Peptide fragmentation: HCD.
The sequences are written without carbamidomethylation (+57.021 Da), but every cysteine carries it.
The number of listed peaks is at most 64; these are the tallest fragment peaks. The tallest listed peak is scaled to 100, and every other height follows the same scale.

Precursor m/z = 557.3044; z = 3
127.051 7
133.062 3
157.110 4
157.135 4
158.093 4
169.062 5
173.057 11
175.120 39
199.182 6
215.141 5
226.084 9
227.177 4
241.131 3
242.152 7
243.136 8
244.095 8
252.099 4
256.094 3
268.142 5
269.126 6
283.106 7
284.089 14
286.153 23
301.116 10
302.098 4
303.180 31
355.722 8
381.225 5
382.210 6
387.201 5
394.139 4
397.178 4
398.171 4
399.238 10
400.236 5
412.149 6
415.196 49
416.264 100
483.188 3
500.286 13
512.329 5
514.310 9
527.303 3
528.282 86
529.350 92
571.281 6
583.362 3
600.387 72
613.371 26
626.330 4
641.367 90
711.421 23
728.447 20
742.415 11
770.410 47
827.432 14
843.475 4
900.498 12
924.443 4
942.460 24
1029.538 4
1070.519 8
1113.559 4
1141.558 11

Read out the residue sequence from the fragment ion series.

The precursor at m/z 557.3044 with charge 3+ has a neutral mass of 1668.891 Da.

We read the y series from the C-terminus, starting from water plus a proton (19.018):
y1 175.120: +156.102 = R
y2 303.180: +128.060 = Q
y3 416.264: +113.084 = L/I
y4 529.350: +113.086 = L/I
y5 600.387: +71.037 = A
y6 728.447: +128.060 = Q
y7 843.475: +115.028 = D
y8 900.498: +57.023 = G
y9 1029.538: +129.040 = E
Beyond the last y ion, up to the whole peptide (MH+): 640.36 = an open gap

Reading the b ions from the N-terminus, with a proton (1.007) as the start:
b2 286.153: +285.146 = a gap that may be E + R, or V + W (this step gives no order)
b3 415.196: +129.043 = E
b4 528.282: +113.086 = L/I
b5 641.367: +113.085 = L/I
b6 770.410: +129.043 = E
b7 827.432: +57.022 = G
b8 942.460: +115.028 = D
b9 1070.519: +128.059 = Q
b10 1141.558: +71.039 = A

Result: [285.146]ELLEGDQALLQR, incomplete where a mass is shown. Leu and Ile weigh the same, so both are written L.

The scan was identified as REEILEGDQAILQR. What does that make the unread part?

285.146 Da is RE, whose residues add up to 285.144.
Whole peptide: calculated 1668.879 Da, measured 1668.891.

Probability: 99%
Matched peaks:
175.12 y1
303.18 y2
416.26 y3
529.35 y4
600.39 y5
728.45 y6
843.48 y7
900.50 y8
1029.54 y9
286.15 b2
415.20 b3
528.28 b4
641.37 b5
770.41 b6
827.43 b7
942.46 b8
1070.52 b9
1141.56 b10
571.28 b10^2
157.11 y1-H2O
158.09 y1-NH3
399.24 y3-NH3
583.36 y5-NH3
711.42 y6-NH3
268.14 b2-H2O
269.13 b2-NH3
398.17 b3-NH3
924.44 b8-H2O
387.20 a3
500.29 a4
613.37 a5
742.42 a6
1113.56 a10
173.06 GD internal
199.18 IL-CO internal
215.14 EI-CO internal
227.18 IL internal
242.15 LQ internal
243.14 EI internal
244.10 DQ internal
284.09 EGD-H2O internal
301.12 GDQ internal
302.10 EGD internal